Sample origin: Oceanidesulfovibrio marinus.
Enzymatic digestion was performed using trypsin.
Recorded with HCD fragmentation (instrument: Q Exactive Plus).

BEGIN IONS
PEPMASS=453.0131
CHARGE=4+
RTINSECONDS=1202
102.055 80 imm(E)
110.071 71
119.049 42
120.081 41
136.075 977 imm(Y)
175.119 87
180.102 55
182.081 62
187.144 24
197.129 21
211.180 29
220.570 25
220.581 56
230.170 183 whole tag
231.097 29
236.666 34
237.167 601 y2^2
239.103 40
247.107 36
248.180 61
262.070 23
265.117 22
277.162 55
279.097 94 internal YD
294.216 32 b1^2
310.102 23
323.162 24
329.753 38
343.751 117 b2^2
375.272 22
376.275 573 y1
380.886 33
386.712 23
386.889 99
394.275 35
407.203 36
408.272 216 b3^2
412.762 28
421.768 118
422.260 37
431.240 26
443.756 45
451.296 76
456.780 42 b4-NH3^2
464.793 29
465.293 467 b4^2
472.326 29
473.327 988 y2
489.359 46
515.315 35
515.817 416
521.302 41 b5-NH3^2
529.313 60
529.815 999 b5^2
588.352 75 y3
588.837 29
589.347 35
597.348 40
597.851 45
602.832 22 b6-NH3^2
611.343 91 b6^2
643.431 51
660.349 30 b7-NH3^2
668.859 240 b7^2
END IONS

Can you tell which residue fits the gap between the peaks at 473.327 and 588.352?
Gap 115.025: aspartate (D), residue mass 115.027.

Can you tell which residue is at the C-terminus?
That is lysine (K).

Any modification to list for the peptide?
Yes. To report: a TMT 6/10/11-plex tag on the N-terminus, a TMT 6/10/11-plex tag on K1 and a TMT 6/10/11-plex tag on K9.

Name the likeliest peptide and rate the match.
[TMT6plex]-K[TMT6plex]VENEYDPK[TMT6plex]
Reliability: 99%

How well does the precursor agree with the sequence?
Theory gives m/z 453.0145; the error is then -3.1 ppm.